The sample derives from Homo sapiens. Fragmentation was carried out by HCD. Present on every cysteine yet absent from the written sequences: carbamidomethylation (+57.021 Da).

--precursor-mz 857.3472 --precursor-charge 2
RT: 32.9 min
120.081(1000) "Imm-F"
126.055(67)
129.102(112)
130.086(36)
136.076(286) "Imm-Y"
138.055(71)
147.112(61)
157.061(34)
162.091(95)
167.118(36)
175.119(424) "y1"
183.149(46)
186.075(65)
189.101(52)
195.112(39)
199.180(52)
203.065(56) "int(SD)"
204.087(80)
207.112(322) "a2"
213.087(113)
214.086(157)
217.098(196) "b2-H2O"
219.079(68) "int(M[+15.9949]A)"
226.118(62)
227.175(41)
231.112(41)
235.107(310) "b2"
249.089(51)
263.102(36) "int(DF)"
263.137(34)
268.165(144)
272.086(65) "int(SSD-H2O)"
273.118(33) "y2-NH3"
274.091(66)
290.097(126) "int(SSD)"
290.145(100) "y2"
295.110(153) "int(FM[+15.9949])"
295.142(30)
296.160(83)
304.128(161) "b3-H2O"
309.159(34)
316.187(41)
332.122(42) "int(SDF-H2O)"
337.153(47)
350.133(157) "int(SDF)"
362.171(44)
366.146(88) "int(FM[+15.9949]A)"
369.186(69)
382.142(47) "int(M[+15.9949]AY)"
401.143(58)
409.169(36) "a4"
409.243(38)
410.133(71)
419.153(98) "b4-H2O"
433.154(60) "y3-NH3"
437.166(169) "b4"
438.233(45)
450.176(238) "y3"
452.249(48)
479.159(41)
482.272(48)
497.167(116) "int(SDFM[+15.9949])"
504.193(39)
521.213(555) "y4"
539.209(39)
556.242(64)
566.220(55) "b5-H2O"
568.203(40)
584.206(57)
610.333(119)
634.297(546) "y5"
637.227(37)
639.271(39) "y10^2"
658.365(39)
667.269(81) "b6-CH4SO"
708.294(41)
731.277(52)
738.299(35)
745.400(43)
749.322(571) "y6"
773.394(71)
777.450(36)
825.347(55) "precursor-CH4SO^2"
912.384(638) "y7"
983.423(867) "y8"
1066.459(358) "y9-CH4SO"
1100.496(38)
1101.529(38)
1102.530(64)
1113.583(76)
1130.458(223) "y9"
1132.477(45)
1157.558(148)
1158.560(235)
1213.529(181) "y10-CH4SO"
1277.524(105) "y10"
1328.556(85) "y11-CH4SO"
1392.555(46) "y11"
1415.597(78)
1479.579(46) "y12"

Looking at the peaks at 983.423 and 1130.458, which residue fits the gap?
The residue matching the gap of 147.035 is methionine (M) with oxidation, residue mass 147.035.

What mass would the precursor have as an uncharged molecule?
1712.680 Da [(m/z − 1.00728) × 2].

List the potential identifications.
FSSDFM[+15.9949]AYDIACDR (prob. 0.99)

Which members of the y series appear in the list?
y1, y2, y3, y4, y5, y6, y7, y8, y9, y10, y11 and y12.

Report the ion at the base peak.
Peak m/z 120.081 -> Imm-F: the immonium ion of phenylalanine.